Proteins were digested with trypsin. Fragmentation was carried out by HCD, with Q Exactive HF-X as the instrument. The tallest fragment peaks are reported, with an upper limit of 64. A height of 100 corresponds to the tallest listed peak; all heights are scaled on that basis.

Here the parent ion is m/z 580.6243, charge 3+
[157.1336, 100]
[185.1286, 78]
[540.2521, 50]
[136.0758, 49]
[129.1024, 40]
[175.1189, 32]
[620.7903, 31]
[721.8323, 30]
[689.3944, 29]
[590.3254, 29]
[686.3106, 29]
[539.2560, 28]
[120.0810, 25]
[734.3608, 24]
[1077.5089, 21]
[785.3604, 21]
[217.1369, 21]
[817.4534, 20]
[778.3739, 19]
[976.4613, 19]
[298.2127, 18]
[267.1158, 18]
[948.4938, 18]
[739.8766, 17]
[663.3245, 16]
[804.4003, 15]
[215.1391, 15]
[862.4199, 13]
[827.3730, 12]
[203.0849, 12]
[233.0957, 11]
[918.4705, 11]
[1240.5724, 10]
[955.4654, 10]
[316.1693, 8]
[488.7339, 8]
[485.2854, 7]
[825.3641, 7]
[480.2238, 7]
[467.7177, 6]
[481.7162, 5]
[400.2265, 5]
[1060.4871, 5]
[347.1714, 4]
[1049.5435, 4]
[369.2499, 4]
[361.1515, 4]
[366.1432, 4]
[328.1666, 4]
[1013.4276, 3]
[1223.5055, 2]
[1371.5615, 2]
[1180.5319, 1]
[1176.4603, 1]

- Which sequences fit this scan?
    ALLAMYTNQAEQCRK 99%

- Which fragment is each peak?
  129.1024 y1-H2O
136.0758 imm. Y
157.1336 a2
185.1286 b2
203.0849 internal AM
298.2127 b3
316.1693 internal LAM
369.2499 b4
480.2238 y8-NH3^2
488.7339 y8^2
539.2560 y9^2
620.7903 y10^2
663.3245 y5
686.3106 y11^2
721.8323 y12^2
734.3608 y6
778.3739 y13^2
862.4199 y7
976.4613 y8
1060.4871 y9-NH3
1077.5089 y9
1240.5724 y10

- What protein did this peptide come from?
  Signal recognition particle subunit SRP72 (Srp72, F8VQC1), residues 311 to 325.

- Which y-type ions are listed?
  y5, y6, y7, y8, y9, y10, y11, y12 and y13.

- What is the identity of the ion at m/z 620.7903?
  m/z 620.7903 is identified as y10^2, representing the last 10 residues (YTNQAEQCRK), charge 2+.